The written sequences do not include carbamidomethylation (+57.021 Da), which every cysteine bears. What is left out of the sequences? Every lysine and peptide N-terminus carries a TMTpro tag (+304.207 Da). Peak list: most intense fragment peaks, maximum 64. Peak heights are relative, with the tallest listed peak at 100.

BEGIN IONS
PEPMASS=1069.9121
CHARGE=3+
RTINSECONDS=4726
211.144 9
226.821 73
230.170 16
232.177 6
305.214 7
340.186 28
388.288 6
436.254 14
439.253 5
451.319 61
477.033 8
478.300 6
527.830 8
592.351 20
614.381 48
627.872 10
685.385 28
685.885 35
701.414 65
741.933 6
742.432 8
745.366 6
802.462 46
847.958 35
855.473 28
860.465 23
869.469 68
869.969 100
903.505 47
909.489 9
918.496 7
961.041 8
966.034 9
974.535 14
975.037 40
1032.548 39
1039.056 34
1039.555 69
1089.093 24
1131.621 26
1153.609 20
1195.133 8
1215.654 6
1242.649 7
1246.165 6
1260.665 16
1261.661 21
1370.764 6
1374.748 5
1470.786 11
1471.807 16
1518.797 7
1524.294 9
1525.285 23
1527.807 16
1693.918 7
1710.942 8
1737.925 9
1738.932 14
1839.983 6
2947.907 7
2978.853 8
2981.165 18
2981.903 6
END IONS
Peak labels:
451.319  y1
614.381  y2
701.414  y3
802.462  y4
903.505  y5
1032.548  y6
1131.621  y7
1260.665  y8
1470.786  y10
436.254  b1
478.300  b3++
527.830  b4++
592.351  b5++
627.872  b6++
685.385  b7++
741.933  b8++
1737.925  b11
869.469  b11++
974.535  b13++
1039.056  b14++
1242.649  y8-H2O
860.465  b11-H2O++
909.489  b12-NH3++
966.034  b13-NH3++
1195.133  b17-NH3++
211.144  int PI
340.186  int PIE
439.253  int PIEV
305.214  cleaved tag
685.885  b7++ M+1
742.432  b8++ M+1
869.969  b11++ M+1
1039.555  b14++ M+1
1261.661  y8 M+1
1738.932  b11 M+1
Peptide: MSKVEADLN[Ammonia-loss]GTPIEVETTSYK, moderate, 70%

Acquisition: The proteins underwent trypsin digestion. MS/MS acquired on Orbitrap Fusion Lumos.